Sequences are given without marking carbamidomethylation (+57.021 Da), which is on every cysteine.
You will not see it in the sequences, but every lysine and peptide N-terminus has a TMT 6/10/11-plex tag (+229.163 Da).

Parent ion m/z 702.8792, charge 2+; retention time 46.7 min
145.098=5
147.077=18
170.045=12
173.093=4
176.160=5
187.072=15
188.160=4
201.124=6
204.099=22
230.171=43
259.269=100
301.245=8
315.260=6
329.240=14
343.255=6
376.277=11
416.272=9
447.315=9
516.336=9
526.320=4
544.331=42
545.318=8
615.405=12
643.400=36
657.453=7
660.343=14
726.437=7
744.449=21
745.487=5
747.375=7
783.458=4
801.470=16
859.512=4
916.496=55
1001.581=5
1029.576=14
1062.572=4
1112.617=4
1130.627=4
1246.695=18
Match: VSQVTGN(+0.98)LTAGQ
Match confidence: 99%
PTMs: deamidation on N7; Elemental formula: C56[13C]4H102N15[15N]O22; Calculated monoisotopic mass: 1403.7459 Da; Precursor error: -1.5 ppm; Bonds covered: 11 of 11; Taxon: Bacillus subtilis; Precursor neutral mass: 1403.744 Da
Fragment matches: 145.098 (internal TA-CO), 147.077 (y_1), 173.093 (internal TA), 187.072 (y_2-NH3), 201.124 (internal VT), 204.099 (y_2), 230.171 (tag ion), 301.245 (a_1), 329.240 (b_1), 416.272 (b_2), 516.336 (a_3), 526.320 (b_3-H2O), 544.331 (b_3), 615.405 (a_4), 643.400 (b_4), 726.437 (b_5-H2O), 744.449 (b_5), 783.458 (b_6-H2O), 801.470 (b_6), 916.496 (b_7), 1001.581 (a_8), 1029.576 (b_8), 1112.617 (b_9-H2O), 1130.627 (b_9)

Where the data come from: Organism(s): Bacillus subtilis PY79. Sample conditions: strain: PY79; material: mature spores; extract: high pH reversed-phase peptide fraction; fraction: 3. Digest: trypsin. The mass spectrometer was Orbitrap Fusion.